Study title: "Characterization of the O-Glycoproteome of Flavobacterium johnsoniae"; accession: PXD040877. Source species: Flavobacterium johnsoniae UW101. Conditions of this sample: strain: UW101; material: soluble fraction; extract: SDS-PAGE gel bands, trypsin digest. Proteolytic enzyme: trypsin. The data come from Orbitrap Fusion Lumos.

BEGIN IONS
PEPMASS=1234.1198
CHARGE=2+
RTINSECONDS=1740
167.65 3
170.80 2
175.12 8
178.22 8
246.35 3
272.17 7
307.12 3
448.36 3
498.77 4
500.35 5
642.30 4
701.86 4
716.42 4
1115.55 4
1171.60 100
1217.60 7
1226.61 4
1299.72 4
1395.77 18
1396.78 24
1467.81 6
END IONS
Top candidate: YLNHNETEAPPKVEETDIVLR (confidence 90%)
Modified residues: none | Molecular formula: C108H171N29O37 | Monoisotopic mass: 2466.2391 Da | Precursor mass error: -5.7 ppm | Matched intensity: 28% | Measured neutral mass: 2466.225 Da | Residues whose order the peaks leave open: Y1-N5, E6-A9, P10-E15, T16-D17, I18-L20
Matched peaks:
mz,ion
175.12,y1+
500.35,y4+
716.42,y6+
1395.77,y12+
642.30,b5+
1396.78,y12+ iso1